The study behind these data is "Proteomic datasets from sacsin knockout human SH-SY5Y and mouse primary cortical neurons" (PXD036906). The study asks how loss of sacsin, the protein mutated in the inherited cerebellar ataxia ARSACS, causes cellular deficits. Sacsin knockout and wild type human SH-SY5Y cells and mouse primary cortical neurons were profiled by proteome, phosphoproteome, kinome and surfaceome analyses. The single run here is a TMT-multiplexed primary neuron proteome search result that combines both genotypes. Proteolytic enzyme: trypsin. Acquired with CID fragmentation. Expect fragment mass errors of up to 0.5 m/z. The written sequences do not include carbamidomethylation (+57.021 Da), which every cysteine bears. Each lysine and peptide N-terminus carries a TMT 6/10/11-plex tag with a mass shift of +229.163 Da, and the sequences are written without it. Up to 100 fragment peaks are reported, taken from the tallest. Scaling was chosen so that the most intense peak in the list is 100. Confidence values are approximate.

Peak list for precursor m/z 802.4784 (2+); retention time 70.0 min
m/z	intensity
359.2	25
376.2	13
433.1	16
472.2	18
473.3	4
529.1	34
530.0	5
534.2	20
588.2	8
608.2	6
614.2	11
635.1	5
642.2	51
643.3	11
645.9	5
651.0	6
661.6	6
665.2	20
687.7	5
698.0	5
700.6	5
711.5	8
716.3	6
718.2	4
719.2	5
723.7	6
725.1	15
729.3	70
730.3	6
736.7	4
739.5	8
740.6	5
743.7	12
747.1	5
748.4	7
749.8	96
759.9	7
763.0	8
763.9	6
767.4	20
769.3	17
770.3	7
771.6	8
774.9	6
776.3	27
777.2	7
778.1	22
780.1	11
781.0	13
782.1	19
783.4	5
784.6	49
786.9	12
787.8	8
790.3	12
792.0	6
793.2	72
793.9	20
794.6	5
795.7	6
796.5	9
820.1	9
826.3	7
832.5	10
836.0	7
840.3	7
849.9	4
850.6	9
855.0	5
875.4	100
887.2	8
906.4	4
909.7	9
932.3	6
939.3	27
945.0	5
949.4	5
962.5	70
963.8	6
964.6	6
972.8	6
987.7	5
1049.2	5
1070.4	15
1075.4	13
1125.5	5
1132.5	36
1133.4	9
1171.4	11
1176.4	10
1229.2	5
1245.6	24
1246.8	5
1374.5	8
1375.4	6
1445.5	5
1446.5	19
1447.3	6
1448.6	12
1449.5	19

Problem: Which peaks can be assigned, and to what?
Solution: 376.2 [y1], 433.1 [y2], 534.2 [y3], 665.2 [y4], 875.4 [y6], 962.5 [y7], 1075.4 [y8], 1132.5 [y9], 1245.6 [y10], 359.2 [b1], 472.2 [b2], 529.1 [b3], 642.2 [b4], 729.3 [b5], 826.3 [b6], 939.3 [b7], 1070.4 [b8], 1171.4 [b9], 614.2 [a4 or y10-H2O^2+], 793.2 [prec-H2O^2+], 473.3 [b2 isotope], 530.0 [b3 isotope], 643.3 [b4 isotope], 730.3 [b5 isotope], 1133.4 [y9 isotope], 1246.8 [y10 isotope]

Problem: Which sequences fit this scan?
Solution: {"ELGISPIMTGK": "99%"}

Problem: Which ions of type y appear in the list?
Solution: y1, y2, y3, y4, y6, y7, y8, y9 and y10.